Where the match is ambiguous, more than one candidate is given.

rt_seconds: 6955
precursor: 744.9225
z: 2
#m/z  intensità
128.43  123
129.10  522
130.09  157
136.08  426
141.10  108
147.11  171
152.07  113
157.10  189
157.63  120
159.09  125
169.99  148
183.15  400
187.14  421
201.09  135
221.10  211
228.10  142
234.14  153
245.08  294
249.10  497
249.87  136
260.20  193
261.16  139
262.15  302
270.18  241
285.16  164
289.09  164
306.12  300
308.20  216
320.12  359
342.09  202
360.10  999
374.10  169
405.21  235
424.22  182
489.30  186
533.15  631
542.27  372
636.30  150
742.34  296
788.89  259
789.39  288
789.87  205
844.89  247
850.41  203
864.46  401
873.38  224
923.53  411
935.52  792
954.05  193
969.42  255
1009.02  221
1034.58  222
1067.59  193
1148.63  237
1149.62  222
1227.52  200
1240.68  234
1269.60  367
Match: GVIANVALFDGVVSK
Confidence: near certain
Modified residues: none | Elemental formula: C68H113N17O20 | Explained intensity: 19% | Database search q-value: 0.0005 | Protein match: Translation factor GUF1, mitochondrial (GUF1, Q8N442) | Position in protein: 268-282 | Measured neutral mass: 1487.830 Da | Order not shown by the fragments: G1-V2, A7-D10, G11-V13
Ions assigned: [(129.10, "a2+"), (130.09, "y1-NH3+"), (147.11, "y1+"), (157.10, "b2+"), (234.14, "y2+"), (270.18, "b3+"), (489.30, "y5+"), (935.52, "y9+"), (1034.58, "y10+"), (1148.63, "y11+")]

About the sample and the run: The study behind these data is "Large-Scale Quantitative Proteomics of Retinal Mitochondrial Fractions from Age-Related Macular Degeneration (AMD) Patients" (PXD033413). Sample from Homo sapiens. Sample conditions: material: retinal pigment epithelium, organelle-enriched fraction; clinical group: no AMD (Minnesota Grading System stage 1). Peptides were generated by digestion with trypsin. These spectra were measured on Orbitrap Fusion Lumos.